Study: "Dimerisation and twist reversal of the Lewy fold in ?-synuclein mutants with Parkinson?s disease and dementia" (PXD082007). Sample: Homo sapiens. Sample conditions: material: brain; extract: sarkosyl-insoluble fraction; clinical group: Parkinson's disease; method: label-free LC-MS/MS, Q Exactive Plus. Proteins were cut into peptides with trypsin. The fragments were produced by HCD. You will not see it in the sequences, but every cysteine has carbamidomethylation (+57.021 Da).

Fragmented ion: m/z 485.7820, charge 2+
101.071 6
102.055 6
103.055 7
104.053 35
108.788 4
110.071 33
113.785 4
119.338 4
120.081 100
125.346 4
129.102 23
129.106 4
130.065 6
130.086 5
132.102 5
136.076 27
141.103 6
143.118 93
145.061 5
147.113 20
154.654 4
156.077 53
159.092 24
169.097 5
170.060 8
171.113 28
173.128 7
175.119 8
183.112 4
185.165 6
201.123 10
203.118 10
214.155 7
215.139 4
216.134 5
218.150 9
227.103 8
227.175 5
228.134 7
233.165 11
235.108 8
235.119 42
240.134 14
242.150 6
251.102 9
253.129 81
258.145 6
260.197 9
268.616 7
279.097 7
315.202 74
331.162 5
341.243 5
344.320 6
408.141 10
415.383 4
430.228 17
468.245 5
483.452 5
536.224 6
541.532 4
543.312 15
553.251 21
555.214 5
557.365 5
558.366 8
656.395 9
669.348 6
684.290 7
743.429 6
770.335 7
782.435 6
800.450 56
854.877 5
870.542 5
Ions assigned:
y1: 147.113
y2: 218.150
y3: 315.202
y4: 430.228
y5: 543.312
y6: 656.395
y7: 743.429
y8: 800.450
b2: 171.113
b3: 228.134
y1-18: 129.102
y1-17: 130.086
y2-17: 201.123
y8-18: 782.435
a2: 143.118
internal LGS-18: 240.134
internal LGS: 258.145
Interpretation: GLGSLLDPAK (prob. 99%)
Modifications: none; Calculated mass: 969.5495 Da; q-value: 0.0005; Taxon: Homo sapiens; Measured neutral mass: 969.549 Da; Order taken from the database: G1-L2